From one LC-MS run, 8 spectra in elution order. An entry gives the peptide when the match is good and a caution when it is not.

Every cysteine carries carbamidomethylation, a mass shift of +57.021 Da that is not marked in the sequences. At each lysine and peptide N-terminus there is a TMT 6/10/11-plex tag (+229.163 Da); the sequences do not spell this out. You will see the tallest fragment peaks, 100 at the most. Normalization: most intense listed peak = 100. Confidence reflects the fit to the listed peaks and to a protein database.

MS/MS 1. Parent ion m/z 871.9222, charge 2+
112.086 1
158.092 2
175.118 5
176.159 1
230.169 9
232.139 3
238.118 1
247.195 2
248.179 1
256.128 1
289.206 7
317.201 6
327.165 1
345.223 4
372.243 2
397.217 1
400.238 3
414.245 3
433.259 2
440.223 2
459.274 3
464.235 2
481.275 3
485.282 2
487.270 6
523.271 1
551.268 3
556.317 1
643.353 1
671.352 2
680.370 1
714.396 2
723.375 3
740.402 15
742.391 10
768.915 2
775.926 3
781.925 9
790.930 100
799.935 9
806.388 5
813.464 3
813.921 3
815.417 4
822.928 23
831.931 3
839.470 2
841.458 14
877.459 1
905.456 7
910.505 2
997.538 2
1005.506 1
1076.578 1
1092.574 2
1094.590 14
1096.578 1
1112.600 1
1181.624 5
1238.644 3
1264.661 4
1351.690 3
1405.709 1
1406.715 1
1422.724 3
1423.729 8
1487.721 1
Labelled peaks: 112.09 is imm(R-NH3), 158.09 is y1-NH3, 175.12 is y1, 230.17 is intact tag, 232.14 is y2, 238.12 is internal PSA-H2O, 256.13 is internal PSA, 289.21 is a1, 317.20 is b1, 327.17 is internal PSAA, 345.22 is y3, 400.24 is b2-CH4SO, 414.25 is y4-H3PO4, 464.24 is b2, 485.28 is y5-H3PO4, 487.27 is b3-CH4SO, 523.27 is a3, 551.27 is b3, 556.32 is y6-H3PO4, 643.35 is y7-H3PO4, 671.35 is b5-CH4SO, 740.40 is y8-H3PO4, 742.39 is b6-CH4SO, 806.39 is b6, 822.93 is parent-H3PO4++, 839.47 is y9-H3PO4, 841.46 is b7-CH4SO, 877.46 is a7, 905.46 is b7, 910.51 is y10-H3PO4, 997.54 is y11-H3PO4, 1094.59 is y12-H3PO4, 1096.58 is b10-CH4SO, 1181.62 is y13-H3PO4
Best hit: SM[Oxidation]SPSAVPSAAS[Phospho]LGR
Reliability: 99%
Modified residues: oxidation on M2 and phosphorylation on S12
Chemical formula: C66[13C]4H121N19[15N]O27PS
Calculated monoisotopic mass: 1741.8273 Da
Precursor mass error: +1.5 ppm
Intensity explained: 47%
Taxon: Chlamydomonas reinhardtii

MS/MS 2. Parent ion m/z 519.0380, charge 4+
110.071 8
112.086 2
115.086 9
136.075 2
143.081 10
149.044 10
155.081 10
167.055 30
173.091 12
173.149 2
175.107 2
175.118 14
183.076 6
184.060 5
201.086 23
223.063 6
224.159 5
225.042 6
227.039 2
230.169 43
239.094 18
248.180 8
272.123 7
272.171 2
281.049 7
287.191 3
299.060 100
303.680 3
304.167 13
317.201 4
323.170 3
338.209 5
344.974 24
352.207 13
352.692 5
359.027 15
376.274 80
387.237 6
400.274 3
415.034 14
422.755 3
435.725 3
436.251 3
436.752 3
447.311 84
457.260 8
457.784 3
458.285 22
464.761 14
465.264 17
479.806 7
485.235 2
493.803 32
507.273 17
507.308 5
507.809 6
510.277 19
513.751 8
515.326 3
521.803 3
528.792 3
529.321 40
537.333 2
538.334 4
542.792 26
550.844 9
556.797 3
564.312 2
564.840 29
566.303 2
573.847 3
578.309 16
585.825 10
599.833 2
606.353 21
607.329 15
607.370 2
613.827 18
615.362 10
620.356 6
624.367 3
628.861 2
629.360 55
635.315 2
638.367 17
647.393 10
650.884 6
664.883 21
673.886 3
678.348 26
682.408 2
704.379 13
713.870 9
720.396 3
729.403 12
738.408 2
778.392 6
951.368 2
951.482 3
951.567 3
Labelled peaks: 115.09 is internal AA-CO, 143.08 is internal AA, 173.09 is internal AE-CO, 183.08 is internal AE-H2O, 201.09 is internal AE, 224.16 is y2++, 230.17 is intact tag, 272.12 is internal AAE, 317.20 is b1, 376.27 is y1, 447.31 is y2, 457.26 is b3-H3PO4, 458.29 is b5-H3PO4++, 493.80 is b6-H3PO4++, 507.27 is b5++, 529.32 is b7-H3PO4++, 542.79 is b6++, 564.84 is b8-H3PO4++, 578.31 is b7++, 613.83 is b8++, 629.36 is b9-H3PO4++, 647.39 is y4, 664.88 is b10-H3PO4++, 678.35 is b9++, 713.87 is b10++, 729.40 is b11-H3PO4++, 778.39 is b11++
Best hit: SAS[Phospho]TKAAAEAEAAK
Reliability: 75%
Other candidates: S[Phospho]ASTKAAAEAEAAK (15%); SAST[Phospho]KAAAEAEAAK (10%)
Taxon: Chlamydomonas reinhardtii

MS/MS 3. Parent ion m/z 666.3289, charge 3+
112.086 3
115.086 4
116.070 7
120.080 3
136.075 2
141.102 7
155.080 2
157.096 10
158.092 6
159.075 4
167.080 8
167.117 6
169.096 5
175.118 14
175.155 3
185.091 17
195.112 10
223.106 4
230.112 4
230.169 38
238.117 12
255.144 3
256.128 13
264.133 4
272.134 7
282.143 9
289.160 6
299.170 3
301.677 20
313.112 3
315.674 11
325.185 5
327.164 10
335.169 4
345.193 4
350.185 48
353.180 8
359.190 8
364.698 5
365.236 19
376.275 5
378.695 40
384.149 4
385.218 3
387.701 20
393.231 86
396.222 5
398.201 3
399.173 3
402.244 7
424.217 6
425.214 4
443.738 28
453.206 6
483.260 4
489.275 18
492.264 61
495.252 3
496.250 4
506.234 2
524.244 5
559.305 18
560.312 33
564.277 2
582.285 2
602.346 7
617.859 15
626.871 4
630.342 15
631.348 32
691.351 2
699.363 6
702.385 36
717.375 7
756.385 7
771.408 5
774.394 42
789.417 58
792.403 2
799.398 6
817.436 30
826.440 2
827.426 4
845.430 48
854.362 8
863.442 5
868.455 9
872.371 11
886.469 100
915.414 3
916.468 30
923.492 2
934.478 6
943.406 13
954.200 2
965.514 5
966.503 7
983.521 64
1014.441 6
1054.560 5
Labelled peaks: 112.09 is imm(R-NH3), 136.08 is imm(Y), 141.10 is internal AP-CO, 157.10 is internal PS-CO, 158.09 is y1-NH3, 159.08 is internal AS, 167.08 is internal PS-H2O, 167.12 is internal PP-CO, 169.10 is internal AP, 175.12 is y1, 185.09 is internal PS, 195.11 is internal PP, 230.11 is internal SAA, 230.17 is intact tag, 238.12 is internal PSA-H2O, 256.13 is internal PSA, 264.13 is internal PPS-H2O, 272.13 is y3-NH3, 282.14 is internal PPS, 289.16 is y3, 327.16 is internal PSAA, 353.18 is internal APPS, 365.24 is a1, 385.22 is y4-NH3, 393.23 is b1, 398.20 is internal PSAAA, 402.24 is y4, 424.22 is internal PPSAA, 443.74 is y10++, 483.26 is y11-H2O++, 489.28 is y5, 492.26 is y11++, 495.25 is internal PPSAAA, 559.31 is b3-H3PO4, 560.31 is y6, 630.34 is b4-H3PO4, 631.35 is y7, 702.39 is y8, 717.38 is b5-H3PO4, 771.41 is y9-H2O, 774.39 is b6-H3PO4, 789.42 is y9, 845.43 is b7-H3PO4, 854.36 is b6-H2O, 868.46 is y10-H2O, 872.37 is b6, 886.47 is y10, 915.41 is a7, 916.47 is b8-H3PO4, 943.41 is b7, 965.51 is y11-H2O, 966.50 is y11-NH3, 983.52 is y11, 1014.44 is b8, 1054.56 is y12
Best hit: YPS[Phospho]ASGAAPPSAAASLGGR
Reliability: 98%
Modified residues: phosphorylation on S3
Chemical formula: C80[13C]4H135N23[15N]O30P
Calculated monoisotopic mass: 1995.9618 Da
Precursor mass error: +1.5 ppm
Intensity explained: 75%
Taxon: Chlamydomonas reinhardtii

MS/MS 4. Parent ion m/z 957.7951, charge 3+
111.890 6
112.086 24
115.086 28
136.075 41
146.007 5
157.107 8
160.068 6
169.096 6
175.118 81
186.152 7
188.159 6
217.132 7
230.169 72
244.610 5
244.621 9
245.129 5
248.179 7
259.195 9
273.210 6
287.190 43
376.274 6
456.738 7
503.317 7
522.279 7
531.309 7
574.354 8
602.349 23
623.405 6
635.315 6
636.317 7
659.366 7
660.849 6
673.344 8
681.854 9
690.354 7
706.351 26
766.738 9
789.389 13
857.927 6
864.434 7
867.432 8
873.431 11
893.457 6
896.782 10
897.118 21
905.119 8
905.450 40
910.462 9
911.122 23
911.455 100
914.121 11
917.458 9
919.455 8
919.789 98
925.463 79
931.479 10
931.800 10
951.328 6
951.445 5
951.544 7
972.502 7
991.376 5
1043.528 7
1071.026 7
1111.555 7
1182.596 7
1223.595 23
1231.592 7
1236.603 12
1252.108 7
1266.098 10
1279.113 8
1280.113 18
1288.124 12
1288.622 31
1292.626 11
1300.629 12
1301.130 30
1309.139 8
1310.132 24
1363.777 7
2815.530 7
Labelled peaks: 112.09 is imm(R-NH3), 136.08 is imm(Y), 157.11 is y1-H2O, 175.12 is y1, 230.17 is intact tag, 259.20 is a1, 287.19 is b1, 503.32 is a3, 531.31 is b3, 574.35 is a4, 602.35 is b4, 635.32 is y5, 659.37 is b5, 681.85 is y11-NH3++, 690.35 is y11++, 706.35 is y6, 789.39 is y7-H2O, 1043.53 is y9-NH3, 1111.56 is b9, 1182.60 is b10
Best hit: GPFAGTSTYAT[Phospho]EYRPRTAPAYER
Reliability: 45%
Other candidates: GPFAGTSTYATEYRPRT[Phospho]APAYER (30%); GPFAGTSTYATEY[Phospho]RPRTAPAYER (5%)
Taxon: Chlamydomonas reinhardtii

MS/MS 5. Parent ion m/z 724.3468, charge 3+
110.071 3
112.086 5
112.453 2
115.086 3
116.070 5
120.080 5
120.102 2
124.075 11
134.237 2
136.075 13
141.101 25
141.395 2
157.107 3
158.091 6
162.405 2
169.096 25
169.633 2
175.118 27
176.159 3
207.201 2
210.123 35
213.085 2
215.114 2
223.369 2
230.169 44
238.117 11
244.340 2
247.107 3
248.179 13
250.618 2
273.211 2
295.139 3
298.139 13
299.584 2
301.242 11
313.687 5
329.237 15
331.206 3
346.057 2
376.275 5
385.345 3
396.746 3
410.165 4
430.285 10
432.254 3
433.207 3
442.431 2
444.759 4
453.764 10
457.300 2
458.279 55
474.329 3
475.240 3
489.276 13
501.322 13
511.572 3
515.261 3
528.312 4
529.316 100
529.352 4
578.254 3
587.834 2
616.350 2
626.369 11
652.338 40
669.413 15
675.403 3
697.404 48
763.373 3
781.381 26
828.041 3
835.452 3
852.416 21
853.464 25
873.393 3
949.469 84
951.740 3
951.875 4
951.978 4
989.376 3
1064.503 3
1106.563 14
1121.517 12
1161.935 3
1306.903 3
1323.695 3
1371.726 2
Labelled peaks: 112.09 is imm(R-NH3), 136.08 is imm(Y), 141.10 is internal AP-CO, 157.11 is y1-H2O, 158.09 is y1-NH3, 169.10 is internal AP, 175.12 is y1, 213.09 is internal DP, 230.17 is intact tag, 298.14 is internal EAP, 301.24 is a1, 329.24 is b1, 331.21 is y3, 430.29 is a2, 432.25 is y4, 458.28 is b2, 475.24 is y9++, 489.28 is y5, 501.32 is a3, 529.32 is b3, 626.37 is b4, 652.34 is y6, 669.41 is a5, 697.40 is b5, 763.37 is y7-H2O, 781.38 is y7, 852.42 is y8, 853.46 is b7-H3PO4, 949.47 is y9, 1064.50 is y10, 1121.52 is y11
Best hit: VEAPASS[Phospho]VGDPAEYGTGVR
Reliability: 75%
Other candidates: VEAPAS[Phospho]SVGDPAEYGTGVR (20%)
Taxon: Chlamydomonas reinhardtii

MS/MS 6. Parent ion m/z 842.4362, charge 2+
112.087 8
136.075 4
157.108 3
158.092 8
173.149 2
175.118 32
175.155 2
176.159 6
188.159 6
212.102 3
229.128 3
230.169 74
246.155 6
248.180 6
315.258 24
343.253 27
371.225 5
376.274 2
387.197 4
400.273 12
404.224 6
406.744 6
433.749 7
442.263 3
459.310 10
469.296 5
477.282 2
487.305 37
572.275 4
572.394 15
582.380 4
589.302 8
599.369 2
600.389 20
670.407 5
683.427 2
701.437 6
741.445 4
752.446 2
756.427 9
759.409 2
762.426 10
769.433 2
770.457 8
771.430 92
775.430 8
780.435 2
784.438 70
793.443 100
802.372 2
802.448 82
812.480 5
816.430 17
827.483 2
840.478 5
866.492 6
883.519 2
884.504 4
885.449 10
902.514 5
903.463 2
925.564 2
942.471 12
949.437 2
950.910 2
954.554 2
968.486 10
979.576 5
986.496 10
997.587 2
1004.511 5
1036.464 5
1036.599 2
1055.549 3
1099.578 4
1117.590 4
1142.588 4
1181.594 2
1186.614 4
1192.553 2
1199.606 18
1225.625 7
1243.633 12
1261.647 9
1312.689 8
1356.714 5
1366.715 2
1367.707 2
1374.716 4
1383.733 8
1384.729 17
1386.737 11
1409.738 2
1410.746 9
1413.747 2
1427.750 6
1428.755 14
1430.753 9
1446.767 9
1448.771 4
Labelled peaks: 112.09 is imm(R-NH3), 157.11 is y1-H2O, 158.09 is y1-NH3, 175.12 is y1, 229.13 is y2-NH3, 230.17 is intact tag, 246.16 is y2, 315.26 is a1, 343.25 is b1, 387.20 is y4-NH3, 400.27 is b2, 404.22 is y4, 459.31 is a3, 469.30 is b3-H2O, 487.31 is b3, 572.28 is y6-NH3, 572.39 is a4, 582.38 is b4-H2O, 589.30 is y6, 600.39 is b4, 683.43 is b5-H2O, 701.44 is b5, 759.41 is y8, 770.46 is b6-H3PO4, 793.44 is parent-H3PO4++, 816.43 is y9, 827.48 is b7-H3PO4, 884.50 is b8-H3PO4, 885.45 is y10-H3PO4, 986.50 is y11-H3PO4, 997.59 is b9-H3PO4, 1099.58 is y12-H3PO4, 1186.61 is y13-H3PO4, 1243.63 is y14-H3PO4
Best hit: LGSITS[Phospho]GGLGQGTAR
Reliability: 95%
Modified residues: phosphorylation on S6
Chemical formula: C64[13C]4H120N20[15N]O26P
Calculated monoisotopic mass: 1682.8556 Da
Precursor mass error: +1.4 ppm
Intensity explained: 46%
Taxon: Chlamydomonas reinhardtii

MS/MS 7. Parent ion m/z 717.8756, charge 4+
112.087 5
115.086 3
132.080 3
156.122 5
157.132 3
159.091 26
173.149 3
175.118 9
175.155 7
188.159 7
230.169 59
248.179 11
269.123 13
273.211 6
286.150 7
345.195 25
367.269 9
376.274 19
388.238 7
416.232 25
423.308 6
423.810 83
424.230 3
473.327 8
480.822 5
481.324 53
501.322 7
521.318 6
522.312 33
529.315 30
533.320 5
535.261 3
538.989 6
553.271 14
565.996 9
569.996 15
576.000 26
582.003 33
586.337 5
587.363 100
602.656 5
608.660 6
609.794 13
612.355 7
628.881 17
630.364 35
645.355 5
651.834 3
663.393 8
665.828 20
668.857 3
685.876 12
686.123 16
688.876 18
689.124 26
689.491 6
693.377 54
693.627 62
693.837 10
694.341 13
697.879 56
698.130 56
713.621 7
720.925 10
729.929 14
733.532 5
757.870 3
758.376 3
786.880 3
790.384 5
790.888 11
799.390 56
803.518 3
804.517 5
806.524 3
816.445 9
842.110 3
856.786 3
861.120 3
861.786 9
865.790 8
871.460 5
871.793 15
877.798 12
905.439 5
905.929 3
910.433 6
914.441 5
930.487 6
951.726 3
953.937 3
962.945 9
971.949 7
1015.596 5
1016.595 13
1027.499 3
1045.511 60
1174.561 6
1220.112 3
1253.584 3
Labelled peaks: 112.09 is imm(R-NH3), 159.09 is imm(W), 230.17 is intact tag, 286.15 is internal ER, 345.20 is b1, 367.27 is y2++, 376.27 is y1, 388.24 is a2, 416.23 is b2, 423.81 is y3++, 481.32 is y4++, 501.32 is a3, 529.32 is b3, 587.36 is y6++, 608.66 is y11+++, 612.36 is b4-H2O, 628.88 is y7-H3PO4++, 630.36 is b4, 665.83 is b9++, 693.38 is parent-H3PO4++++, 693.63 is parent-H3PO4++++ M+1, 713.62 is parent-NH3++++, 720.93 is y9-H3PO4++, 733.53 is y2, 757.87 is b11++, 758.38 is b11++ M+1, 799.39 is b12-H3PO4++, 816.45 is b5, 905.44 is b14-H3PO4++, 930.49 is b6, 962.95 is b15-H3PO4++, 1027.50 is b7-H2O, 1045.51 is b7, 1174.56 is b8
Best hit: DALTWNDERPST[Phospho]PDDIKK
Reliability: 98%
Modified residues: phosphorylation on T12
Chemical formula: C114[13C]12H202N28[15N]3O42P
Calculated monoisotopic mass: 2867.4675 Da
Precursor mass error: +2.0 ppm
Intensity explained: 56%
Taxon: Chlamydomonas reinhardtii

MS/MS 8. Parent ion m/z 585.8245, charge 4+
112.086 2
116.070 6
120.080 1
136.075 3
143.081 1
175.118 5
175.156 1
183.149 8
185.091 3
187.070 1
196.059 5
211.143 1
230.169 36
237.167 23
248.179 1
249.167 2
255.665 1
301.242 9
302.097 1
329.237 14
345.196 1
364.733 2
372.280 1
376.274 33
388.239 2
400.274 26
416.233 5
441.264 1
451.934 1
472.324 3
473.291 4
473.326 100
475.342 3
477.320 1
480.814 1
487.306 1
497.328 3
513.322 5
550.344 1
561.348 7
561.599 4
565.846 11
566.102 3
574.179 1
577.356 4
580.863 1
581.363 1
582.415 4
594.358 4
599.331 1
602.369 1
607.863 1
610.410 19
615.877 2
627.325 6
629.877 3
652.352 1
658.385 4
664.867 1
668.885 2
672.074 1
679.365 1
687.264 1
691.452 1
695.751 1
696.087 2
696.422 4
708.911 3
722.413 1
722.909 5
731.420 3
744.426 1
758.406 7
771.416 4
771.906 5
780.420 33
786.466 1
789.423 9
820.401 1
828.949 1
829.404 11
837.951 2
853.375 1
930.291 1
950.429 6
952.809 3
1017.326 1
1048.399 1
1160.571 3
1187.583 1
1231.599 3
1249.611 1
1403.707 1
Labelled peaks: 112.09 is imm(R-NH3), 183.15 is internal PL-CO, 187.07 is internal GE, 211.14 is internal PL, 230.17 is intact tag, 237.17 is y2++, 301.24 is a1, 302.10 is internal GED, 329.24 is b1, 372.28 is a2, 376.27 is y1, 400.27 is b2, 473.33 is y2, 480.81 is b7++, 497.33 is b3, 561.35 is internal PLPPR, 565.85 is b9-H3PO4++, 582.42 is a4, 594.36 is b10-H3PO4++, 610.41 is b4, 629.88 is b11-H3PO4++, 658.39 is b12-H3PO4++, 722.91 is b13-H3PO4++, 780.42 is b14-H3PO4++, 820.40 is b14-H2O++, 828.95 is b15-H3PO4++, 829.40 is b14++
Best hit: VAPLPPRTS[Phospho]GAGEDPLPK
Reliability: 55%
Other candidates: VAPLPPRT[Phospho]SGAGEDPLPK (40%)
Taxon: Chlamydomonas reinhardtii

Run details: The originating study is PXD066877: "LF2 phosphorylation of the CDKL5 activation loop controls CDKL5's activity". The biological source of the sample is Chlamydomonas reinhardtii. Digestion was done with trypsin. The technique used to fragment the peptides was HCD.